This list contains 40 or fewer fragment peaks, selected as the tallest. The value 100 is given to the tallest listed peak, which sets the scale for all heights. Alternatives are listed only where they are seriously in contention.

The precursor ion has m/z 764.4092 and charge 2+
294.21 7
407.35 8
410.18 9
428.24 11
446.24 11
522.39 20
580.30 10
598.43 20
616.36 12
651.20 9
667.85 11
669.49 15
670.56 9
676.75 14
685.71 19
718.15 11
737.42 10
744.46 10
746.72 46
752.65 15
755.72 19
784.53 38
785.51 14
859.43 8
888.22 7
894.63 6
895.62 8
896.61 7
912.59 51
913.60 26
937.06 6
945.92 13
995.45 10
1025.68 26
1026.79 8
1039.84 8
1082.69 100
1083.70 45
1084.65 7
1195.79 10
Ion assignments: 294.21 is y2; 407.35 is y3; 428.24 is b5-H2O; 446.24 is b5; 522.39 is y4; 598.43 is b7-H2O or y10^2+; 616.36 is b7; 669.49 is y5; 685.71 is y12^2+; 744.46 is b8; 755.72 is precursor-H2O^2+; 784.53 is y6; 785.51 is y6 iso1; 859.43 is b9; 894.63 is y7-H2O; 895.62 is y7-NH3; 912.59 is y7; 913.60 is y7 iso1; 1025.68 is y8; 1026.79 is y8 iso1; 1082.69 is y9; 1083.70 is y9 iso1; 1195.79 is y10
Matches:
  ASSSLGLQDFDLLR(+6), probability 0.99
Molecular formula: C60[13C]6H108N18O23 | Mass error: +0.2 ppm | Intensity explained: 71% | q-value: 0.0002 | From protein: Protein kinase C iota type (PRKCI, P41743) | Species: Homo sapiens | Observed mass: 1526.804 Da

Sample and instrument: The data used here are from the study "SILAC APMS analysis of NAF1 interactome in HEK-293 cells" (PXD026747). Species of origin: Homo sapiens. Proteins were cut into peptides with trypsin. MS instrument: LTQ Orbitrap Elite. Fragment m/z values are accurate only to about 0.5.